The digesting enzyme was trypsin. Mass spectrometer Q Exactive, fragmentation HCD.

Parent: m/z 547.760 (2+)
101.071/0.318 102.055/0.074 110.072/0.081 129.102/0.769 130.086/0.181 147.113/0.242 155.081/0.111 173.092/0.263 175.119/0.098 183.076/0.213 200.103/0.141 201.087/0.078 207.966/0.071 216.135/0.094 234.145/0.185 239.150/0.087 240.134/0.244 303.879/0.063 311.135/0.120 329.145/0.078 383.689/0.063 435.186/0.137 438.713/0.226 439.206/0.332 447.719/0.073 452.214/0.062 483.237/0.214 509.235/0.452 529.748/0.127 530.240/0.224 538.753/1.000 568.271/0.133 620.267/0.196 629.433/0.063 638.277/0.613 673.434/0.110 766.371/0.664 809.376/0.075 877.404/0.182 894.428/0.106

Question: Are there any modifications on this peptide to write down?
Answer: Yes, specifically dioxidation on W7.

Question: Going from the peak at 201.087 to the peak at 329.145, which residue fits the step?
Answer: The spacing of 128.058 matches glutamine (Q), whose residue mass is 128.059.

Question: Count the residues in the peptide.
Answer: It has 9 residues.

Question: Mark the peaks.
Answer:
m/z 147.11: y1
m/z 234.15: y2
m/z 452.21: y3
m/z 509.24: y4
m/z 638.28: y5
m/z 766.37: y6
m/z 383.69: y6^2
m/z 894.43: y7
m/z 447.72: y7^2
m/z 483.24: y8^2
m/z 201.09: b2
m/z 329.15: b3
m/z 129.10: y1-H2O
m/z 130.09: y1-NH3
m/z 216.14: y2-H2O
m/z 435.19: y3-NH3
m/z 620.27: y5-H2O
m/z 877.40: y7-NH3
m/z 438.71: y7-H2O^2
m/z 439.21: y7-NH3^2
m/z 183.08: b2-H2O
m/z 311.14: b3-H2O
m/z 568.27: b5-H2O
m/z 102.06: a1
m/z 173.09: a2
m/z 538.75: precursor-H2O^2
m/z 200.10: internal-AQ
m/z 101.07: Q immonium

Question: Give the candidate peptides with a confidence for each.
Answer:
  EAQKEGW[Dioxidation]SK, fairly high

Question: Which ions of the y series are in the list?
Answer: y1, y2, y3, y4, y5, y6, y7 and y8.